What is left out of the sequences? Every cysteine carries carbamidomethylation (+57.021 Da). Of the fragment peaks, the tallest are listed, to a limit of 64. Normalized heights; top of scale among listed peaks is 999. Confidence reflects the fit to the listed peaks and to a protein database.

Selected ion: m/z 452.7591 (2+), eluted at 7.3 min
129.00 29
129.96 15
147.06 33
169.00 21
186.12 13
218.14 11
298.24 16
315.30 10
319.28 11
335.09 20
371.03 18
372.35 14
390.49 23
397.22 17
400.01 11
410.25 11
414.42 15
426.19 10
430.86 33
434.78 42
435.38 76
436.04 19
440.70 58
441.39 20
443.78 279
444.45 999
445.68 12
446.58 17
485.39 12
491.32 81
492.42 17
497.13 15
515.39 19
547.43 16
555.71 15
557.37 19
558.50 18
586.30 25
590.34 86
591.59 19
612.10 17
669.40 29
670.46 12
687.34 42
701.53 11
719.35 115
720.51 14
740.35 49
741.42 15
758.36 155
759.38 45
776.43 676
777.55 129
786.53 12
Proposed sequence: KGEVTATAK
Certainty: secure
Mods: none | Chemical formula: C38H69N11O14 | Error: +1.2 ppm | Explained intensity: 51% | Cleavages seen: 7 of 8 | Measured neutral mass: 903.504 Da
Annotated peaks: {"147.06": "y1", "491.32": "y5", "590.34": "y6", "719.35": "y7", "776.43": "y8", "586.30": "b6", "687.34": "b7", "758.36": "b8", "129.00": "y1-18", "169.00": "b2-17", "669.40": "b7-18", "740.35": "b8-18", "443.78": "prec-18^2", "492.42": "y5+i", "670.46": "b7-18+i", "720.51": "y7+i", "777.55": "y8+i"}

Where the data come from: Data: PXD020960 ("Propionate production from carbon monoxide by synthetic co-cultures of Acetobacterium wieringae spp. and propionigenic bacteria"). Species in the dataset: Acetobacterium wieringae and Anaerotignum neopropionicum DSM 3847. The sample: strain: Acetobacterium wieringae strain JM + Anaerotignum neopropionicum DSM 3847; material: cell pellet; treatment: carbon monoxide with 20 mM acetate; medium: basal medium with 1 mM formate, 0.1 g/L yeast extract, 20 mM acetate, CO/N2/CO2 (50:30:20) headspace; time: day 4; extract: SDS lysate, in-gel trypsin digest; fraction: gel slice 1. For digestion, trypsin was used. Mass spectrometer LTQ Orbitrap, fragmentation CID. Fragment masses are of low resolution, good to about 0.5 m/z.